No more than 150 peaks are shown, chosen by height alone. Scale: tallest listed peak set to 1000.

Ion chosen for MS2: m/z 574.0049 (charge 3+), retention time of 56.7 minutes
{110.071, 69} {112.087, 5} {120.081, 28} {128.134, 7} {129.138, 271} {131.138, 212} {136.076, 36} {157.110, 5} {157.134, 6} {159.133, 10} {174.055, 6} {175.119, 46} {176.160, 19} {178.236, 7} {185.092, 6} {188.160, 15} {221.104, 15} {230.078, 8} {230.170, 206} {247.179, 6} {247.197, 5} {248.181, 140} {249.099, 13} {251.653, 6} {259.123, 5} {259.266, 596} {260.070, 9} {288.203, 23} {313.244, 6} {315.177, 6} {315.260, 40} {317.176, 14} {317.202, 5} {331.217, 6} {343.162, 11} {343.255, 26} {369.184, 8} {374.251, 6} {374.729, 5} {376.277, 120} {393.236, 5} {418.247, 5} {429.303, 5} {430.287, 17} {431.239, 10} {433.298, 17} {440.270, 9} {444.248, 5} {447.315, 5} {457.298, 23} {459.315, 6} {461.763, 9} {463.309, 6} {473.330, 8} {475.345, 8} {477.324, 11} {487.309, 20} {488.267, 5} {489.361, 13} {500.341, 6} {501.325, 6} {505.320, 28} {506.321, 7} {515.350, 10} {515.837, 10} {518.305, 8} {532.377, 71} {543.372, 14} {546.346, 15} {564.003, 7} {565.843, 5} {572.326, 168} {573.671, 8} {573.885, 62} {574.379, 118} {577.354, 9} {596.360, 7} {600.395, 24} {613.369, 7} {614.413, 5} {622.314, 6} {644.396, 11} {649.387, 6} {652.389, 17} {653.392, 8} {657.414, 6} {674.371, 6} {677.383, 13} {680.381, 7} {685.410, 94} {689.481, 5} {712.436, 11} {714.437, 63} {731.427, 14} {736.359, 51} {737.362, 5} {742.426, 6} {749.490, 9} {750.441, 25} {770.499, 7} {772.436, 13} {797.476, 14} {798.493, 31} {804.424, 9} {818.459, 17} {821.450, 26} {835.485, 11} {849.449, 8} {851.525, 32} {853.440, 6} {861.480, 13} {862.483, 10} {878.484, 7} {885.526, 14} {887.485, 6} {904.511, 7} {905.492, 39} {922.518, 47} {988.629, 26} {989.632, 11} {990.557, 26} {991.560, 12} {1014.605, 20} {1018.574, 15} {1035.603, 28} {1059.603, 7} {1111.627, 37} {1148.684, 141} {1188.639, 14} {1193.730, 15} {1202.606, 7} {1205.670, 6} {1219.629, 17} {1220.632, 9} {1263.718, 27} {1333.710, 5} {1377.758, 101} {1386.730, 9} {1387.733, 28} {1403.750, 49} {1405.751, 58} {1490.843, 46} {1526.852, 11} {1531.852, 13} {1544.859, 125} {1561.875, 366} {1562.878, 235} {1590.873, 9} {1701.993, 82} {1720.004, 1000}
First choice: [TMT6plex]-INDLLSSSEK[TMT6plex]R - very strong
Mods: a TMT 6/10/11-plex tag on the N-terminus and a TMT 6/10/11-plex tag on K10 | Monoisotopic mass: 1718.9932 Da | Intensity explained: 46% | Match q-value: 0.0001
What each peak is: 175.119 is y1; 532.377 is y2; 331.217 is y3++; 374.729 is y4++; 835.485 is y5; 418.247 is y5++; 922.518 is y6; 461.763 is y6++; 1035.603 is y7; 518.305 is y7++; 1148.684 is y8; 1263.718 is y9; 1377.758 is y10; 343.255 is b1; 457.298 is b2; 572.326 is b3; 685.410 is b4; 798.493 is b5; 885.526 is b6; 1188.639 is b9; 157.110 is y1-H2O; 515.350 is y2-NH3; 644.396 is y3-NH3; 731.427 is y4-NH3; 818.459 is y5-NH3; 904.511 is y6-H2O; 905.492 is y6-NH3; 1018.574 is y7-NH3; 565.843 is y8-H2O++; 680.381 is y10-H2O++; 440.270 is b2-NH3; 315.260 is a1; 429.303 is a2; 657.414 is a4; 770.499 is a5; 1720.004 is parent; 343.162 is internal NDL; 112.087 is imm. R-NH3; 230.170 is intact tag; 128.134 is reporter ion; 129.138 is reporter ion; 131.138 is reporter ion

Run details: Source species: Bacillus subtilis PY79. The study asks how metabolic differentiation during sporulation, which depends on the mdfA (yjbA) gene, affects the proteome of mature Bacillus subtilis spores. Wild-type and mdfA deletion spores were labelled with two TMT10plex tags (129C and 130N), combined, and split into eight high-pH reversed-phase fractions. Sample conditions: strain: PY79; material: mature spores; extract: high pH reversed-phase peptide fraction; fraction: 6. Protease: trypsin. The instrument in this experiment was Orbitrap Fusion.